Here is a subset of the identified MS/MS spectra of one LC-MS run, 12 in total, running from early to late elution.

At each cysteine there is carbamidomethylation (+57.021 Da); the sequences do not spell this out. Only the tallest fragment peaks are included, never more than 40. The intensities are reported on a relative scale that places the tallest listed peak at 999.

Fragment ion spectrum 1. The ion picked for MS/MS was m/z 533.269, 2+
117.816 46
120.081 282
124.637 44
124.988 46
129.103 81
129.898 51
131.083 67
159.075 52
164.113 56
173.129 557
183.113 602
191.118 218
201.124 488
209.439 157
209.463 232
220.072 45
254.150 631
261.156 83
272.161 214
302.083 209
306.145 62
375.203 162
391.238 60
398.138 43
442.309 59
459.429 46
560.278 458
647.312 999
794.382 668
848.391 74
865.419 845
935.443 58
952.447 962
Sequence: ISAFSGQNNK
Confidence in the match: 0.99
Mods: none; Share of listed intensity explained: 84%; From protein: FAD-dependent oxidoreductase (BSQ49_09185, A0A3S6QVU3)
Explained peaks: y2 +NK 261.156; y3 +N 375.203; y5 +GQ 560.278; y6 +S 647.312; y7 +F 794.382; y8 +A 865.419; y9 +S 952.447; b2 +IS 201.124; b3 +A 272.161; y1-H2O 129.103; y8-NH3 848.391; b2-H2O 183.113; b3-H2O 254.150; a2 173.129; SA-CO internal 131.083; SA internal 159.075; SAF internal 306.145; F immonium 120.081

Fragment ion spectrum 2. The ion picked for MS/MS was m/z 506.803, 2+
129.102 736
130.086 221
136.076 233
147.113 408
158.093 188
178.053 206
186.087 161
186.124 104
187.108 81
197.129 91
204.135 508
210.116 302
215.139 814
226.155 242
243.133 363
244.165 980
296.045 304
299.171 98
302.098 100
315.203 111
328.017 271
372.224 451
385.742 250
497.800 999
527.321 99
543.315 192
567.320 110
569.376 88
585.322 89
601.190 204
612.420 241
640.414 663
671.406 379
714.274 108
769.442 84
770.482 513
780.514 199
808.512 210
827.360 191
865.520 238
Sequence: EIVKDIAPK
Confidence in the match: 0.99
Mods: none; Share of listed intensity explained: 55%; From protein: L-lactate dehydrogenase (BSQ49_00225, A0A3S6QR08)
Explained peaks: y1 +K 147.113; y2 +P 244.165; y3 +A 315.203; y5 +DI 543.315; y6 +K 671.406; y7 +V 770.482; y7++ 385.742; b2 +EI 243.133; b5 +VKD 585.322; b7 +IA 769.442; y1-H2O 129.102; y1-NH3 130.086; y2-H2O 226.155; b5-H2O 567.320; a2 215.139; p-H2O++ 497.800

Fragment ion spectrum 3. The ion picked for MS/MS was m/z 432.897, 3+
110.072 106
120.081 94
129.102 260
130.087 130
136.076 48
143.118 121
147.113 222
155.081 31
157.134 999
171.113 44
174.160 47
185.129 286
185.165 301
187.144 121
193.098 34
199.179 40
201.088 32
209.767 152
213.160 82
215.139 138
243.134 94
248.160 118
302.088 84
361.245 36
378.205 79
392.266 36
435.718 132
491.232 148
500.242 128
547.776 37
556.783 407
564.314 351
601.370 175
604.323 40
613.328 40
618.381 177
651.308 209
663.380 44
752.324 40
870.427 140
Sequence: ALLEDHQELTK
Confidence in the match: 0.99
Mods: none; Share of listed intensity explained: 63%; From protein: GTP diphosphokinase (BSQ49_06605, A0A3S6QPB9)
Explained peaks: y1 +K 147.113; y2 +T 248.160; y3 +L 361.245; y6++ +HQE 378.205; y7 +D 870.427; y7++ 435.718; y8++ +E 500.242; y9++ +L 556.783; y10++ +L 613.328; b2 +AL 185.129; y1-H2O 129.102; y1-NH3 130.087; y8-H2O++ 491.232; y9-H2O++ 547.776; y10-H2O++ 604.323; a2 157.134; LT-CO internal 187.144; LT internal 215.139; LE internal 243.134; H immonium 110.072

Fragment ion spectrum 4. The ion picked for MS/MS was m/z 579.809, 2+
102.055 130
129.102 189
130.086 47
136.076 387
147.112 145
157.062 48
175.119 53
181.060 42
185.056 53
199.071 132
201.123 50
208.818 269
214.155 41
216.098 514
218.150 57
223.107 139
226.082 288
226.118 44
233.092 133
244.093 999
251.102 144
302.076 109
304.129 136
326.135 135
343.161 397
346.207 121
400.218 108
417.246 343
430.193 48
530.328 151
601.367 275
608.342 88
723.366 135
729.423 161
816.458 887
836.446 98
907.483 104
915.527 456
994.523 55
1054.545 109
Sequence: NEVSQAIAQAK
Confidence in the match: 0.99
Mods: none; Share of listed intensity explained: 70%; From protein: Serine--tRNA ligase (serS, A0A3Q8CB08)
Explained peaks: y1 +K 147.112; y2 +A 218.150; y3 +Q 346.207; y4 +A 417.246; y5 +I 530.328; y6 +A 601.367; y7 +Q 729.423; y8 +S 816.458; y9 +V 915.527; b2 +NE 244.093; b3 +V 343.161; b4 +S 430.193; y1-H2O 129.102; y1-NH3 130.086; y2-NH3 201.123; y4-NH3 400.218; b2-H2O 226.082; b3-NH3 326.135; a2 216.098; E immonium 102.055
Likely also present: YSALDADKFK/2 at m/z 579.30, with b2 251.102; y5 608.342; y6 723.366; y7 836.446; y8 907.483; y9 994.523

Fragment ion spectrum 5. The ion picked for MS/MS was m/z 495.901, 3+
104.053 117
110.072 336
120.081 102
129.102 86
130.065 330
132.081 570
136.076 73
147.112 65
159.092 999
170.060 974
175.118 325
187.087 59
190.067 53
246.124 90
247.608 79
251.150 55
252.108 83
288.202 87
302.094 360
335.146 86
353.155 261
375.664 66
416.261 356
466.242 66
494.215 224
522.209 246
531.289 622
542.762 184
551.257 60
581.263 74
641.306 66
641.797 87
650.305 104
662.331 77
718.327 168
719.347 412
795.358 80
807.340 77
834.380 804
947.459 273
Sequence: WTNHIDGMDQLR
Confidence in the match: 0.99
Mods: none; Share of listed intensity explained: 63%; From protein: Protein translocase subunit SecA (secA, A0A3Q8C8Y9)
Explained peaks: y1 +R 175.118; y2 +L 288.202; y3 +Q 416.261; y4 +D 531.289; y5 +M 662.331; y6 +G 719.347; y7 +D 834.380; y8 +I 947.459; y9++ +H 542.762; y11++ +TN 650.305; y11-H2O++ 641.306; y11-NH3++ 641.797; b4-NH3 522.209; b6-NH3++ 375.664; b7-NH3 807.340; HI internal 251.150; NH internal 252.108; TNH-H2O internal 335.146; TNH internal 353.155; TNHI internal 466.242; M immonium 104.053; H immonium 110.072; W immonium 159.092

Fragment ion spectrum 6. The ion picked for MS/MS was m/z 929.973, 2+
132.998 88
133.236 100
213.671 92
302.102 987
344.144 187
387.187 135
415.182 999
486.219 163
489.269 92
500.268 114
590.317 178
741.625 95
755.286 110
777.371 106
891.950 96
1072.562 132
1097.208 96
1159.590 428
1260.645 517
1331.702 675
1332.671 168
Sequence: IDDAIATSNSPAITGDGIK
Confidence in the match: 0.90
Mods: none; Share of listed intensity explained: 60%; From protein: Urocanate reductase (BSQ49_01200, A0A3Q8CL48)
Explained peaks: y5 489.269; y6 +T 590.317; y11 1072.562; y12 +S 1159.590; y13 +T 1260.645; y14 +A 1331.702; b3 +IDD 344.144; b4 +A 415.182; a4 387.187

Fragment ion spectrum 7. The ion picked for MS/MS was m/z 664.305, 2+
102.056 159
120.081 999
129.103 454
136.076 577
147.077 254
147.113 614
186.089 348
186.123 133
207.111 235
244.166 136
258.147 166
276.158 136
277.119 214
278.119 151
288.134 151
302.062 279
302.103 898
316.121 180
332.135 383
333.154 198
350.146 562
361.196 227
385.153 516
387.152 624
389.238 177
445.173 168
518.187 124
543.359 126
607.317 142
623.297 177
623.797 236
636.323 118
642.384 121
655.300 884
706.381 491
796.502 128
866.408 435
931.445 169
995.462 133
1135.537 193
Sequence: QGFECGIM[+15.9949]IEK
Confidence in the match: 0.99
Mods: oxidation on M8; Share of listed intensity explained: 46%; From protein: Translation initiation factor IF-2 (infB, A0A3S6QUA8)
Explained peaks: y1 +K 147.113; y2 +E 276.158; y3 +I 389.238; y6 +GIM[+15.9949] 706.381; y7 +C 866.408; y8 +E 995.462; b2 +QG 186.089; b3 +F 333.154; y1-H2O 129.103; y2-H2O 258.147; y6-CH4SO 642.384; y10-CH4SO 1135.537; b4-NH3 445.173; p-H2O++ 655.300; E immonium 102.056; F immonium 120.081

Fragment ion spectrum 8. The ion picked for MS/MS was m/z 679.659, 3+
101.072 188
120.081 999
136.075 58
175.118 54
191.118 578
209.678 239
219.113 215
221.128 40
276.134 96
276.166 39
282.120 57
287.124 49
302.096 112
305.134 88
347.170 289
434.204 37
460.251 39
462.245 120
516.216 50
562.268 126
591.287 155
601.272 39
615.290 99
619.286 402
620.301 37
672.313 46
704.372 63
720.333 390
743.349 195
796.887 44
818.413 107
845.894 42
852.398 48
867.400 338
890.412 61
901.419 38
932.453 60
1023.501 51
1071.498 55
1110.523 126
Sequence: SGHYAVGAFNTNNLEWTR
Confidence in the match: 0.99
Mods: none; Share of listed intensity explained: 41%; From protein: Fructose-1,6-bisphosphate aldolase, class II (BSQ49_08535, A0A3Q8CKL4)
Explained peaks: y1 +R 175.118; y2 +T 276.166; y3 +W 462.245; y4 +E 591.287; y5 +L 704.372; y6 +N 818.413; y7 +N 932.453; y14++ 796.887; b3 +SGH 282.120; b5 +YA 516.216; b6 +V 615.290; b7 +G 672.313; b8 +A 743.349; b9 +F 890.412; b12-H2O++ 601.272; GAF internal 276.134; AFNT internal 434.204; F immonium 120.081; Y immonium 136.075

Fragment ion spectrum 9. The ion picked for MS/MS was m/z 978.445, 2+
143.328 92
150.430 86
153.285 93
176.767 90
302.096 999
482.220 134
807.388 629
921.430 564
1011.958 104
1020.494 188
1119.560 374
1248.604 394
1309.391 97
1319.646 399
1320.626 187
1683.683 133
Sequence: ADSTDFAEVVNPEVDGYK
Confidence in the match: 0.90
Mods: none; Share of listed intensity explained: 59%
Explained peaks: y4 482.220; y7 +PEV 807.388; y8 +N 921.430; y9 +V 1020.494; y10 +V 1119.560; y11 +E 1248.604; y12 +A 1319.646

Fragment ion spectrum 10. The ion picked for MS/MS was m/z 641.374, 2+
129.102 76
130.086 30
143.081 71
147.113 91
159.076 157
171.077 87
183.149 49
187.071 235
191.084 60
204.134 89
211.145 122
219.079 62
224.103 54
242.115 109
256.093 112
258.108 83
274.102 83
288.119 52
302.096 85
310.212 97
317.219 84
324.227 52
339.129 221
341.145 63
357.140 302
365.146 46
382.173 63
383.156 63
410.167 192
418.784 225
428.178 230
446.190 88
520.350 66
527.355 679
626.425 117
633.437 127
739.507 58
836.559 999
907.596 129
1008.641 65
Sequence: DASTAPIVPLIGK
Confidence in the match: 0.99
Mods: none; Share of listed intensity explained: 77%; From protein: DHH family phosphoesterase (BSQ49_03665, A0A3Q8C922)
Explained peaks: y1 +K 147.113; y2 +G 204.134; y3 +I 317.219; y5 +PL 527.355; y6 +V 626.425; y7 +I 739.507; y8 +P 836.559; y8++ 418.784; y9 +A 907.596; y10 +T 1008.641; b2 +DA 187.071; b3 +S 274.102; b5 +TA 446.190; y1-H2O 129.102; y1-NH3 130.086; b3-H2O 256.093; b4-H2O 357.140; b5-H2O 428.178; a2 159.076; PI-CO internal 183.149; PI internal 211.145; PIV internal 310.212; PLI internal 324.227; PIVPL internal 520.350; PIVPLI internal 633.437

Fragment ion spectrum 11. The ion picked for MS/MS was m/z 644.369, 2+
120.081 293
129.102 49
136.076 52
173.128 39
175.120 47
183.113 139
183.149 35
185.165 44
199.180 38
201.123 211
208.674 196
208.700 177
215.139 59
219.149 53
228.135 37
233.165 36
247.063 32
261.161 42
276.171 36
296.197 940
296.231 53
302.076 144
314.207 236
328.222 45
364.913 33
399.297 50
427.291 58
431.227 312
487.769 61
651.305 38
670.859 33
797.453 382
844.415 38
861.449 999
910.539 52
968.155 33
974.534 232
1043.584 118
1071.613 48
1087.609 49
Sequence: VTILPLEM[+15.9949]VTR
Confidence in the match: 0.99
Mods: oxidation on M8; Share of listed intensity explained: 72%; From protein: Phosphoribosylaminoimidazole-succinocarboxamide synthase (purC, A0A3Q8C907)
Explained peaks: y1 +R 175.120; y2 +T 276.171; y5 +EM[+15.9949]V 651.305; y7 +PL 861.449; y7++ 431.227; y8 +L 974.534; y8++ 487.769; y9 +I 1087.609; b2 +VT 201.123; b3 +I 314.207; b4 +L 427.291; y7-CH4SO 797.453; y7-NH3 844.415; y8-CH4SO 910.539; b2-H2O 183.113; b3-H2O 296.197; a2 173.128; a4 399.297; TI internal 215.139; TIL internal 328.222

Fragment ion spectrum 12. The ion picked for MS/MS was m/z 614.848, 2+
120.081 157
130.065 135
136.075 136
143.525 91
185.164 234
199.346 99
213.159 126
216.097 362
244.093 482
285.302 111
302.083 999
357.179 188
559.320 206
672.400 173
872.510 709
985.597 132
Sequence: NELSLLEIAAR
Confidence in the match: 0.90
Mods: none; Share of listed intensity explained: 52%; From protein: CCA-adding enzyme (cca, A0A3S6QP85)
Explained peaks: y5 559.320; y6 +L 672.400; y8 +SL 872.510; y9 +L 985.597; b2 +NE 244.093; b3 +L 357.179; a2 216.097

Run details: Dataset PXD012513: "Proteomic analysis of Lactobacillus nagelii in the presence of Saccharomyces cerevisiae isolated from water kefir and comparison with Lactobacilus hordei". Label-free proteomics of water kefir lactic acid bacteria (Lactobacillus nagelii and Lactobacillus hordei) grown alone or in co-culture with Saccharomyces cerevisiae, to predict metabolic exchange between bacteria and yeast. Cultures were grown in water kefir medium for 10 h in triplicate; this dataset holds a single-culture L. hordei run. Cultures TCA-precipitated, acetone washed, urea lysis with glass-bead disruption, DTT reduction, chloroacetamide alkylation, trypsin digestion, C18 desalting; nanoLC C18 120 min gradient on Q Exactive HF, data-dependent HCD, label-free. Recorded for this sample: organism: Liquorilactobacillus hordei; strain: TMW 1.1822; material: whole culture cells; treatment: none (single culture); time: 10 hour; medium: water kefir medium. Enzymatic digestion was performed using trypsin. Mass spectrometer Q Exactive HF, fragmentation HCD.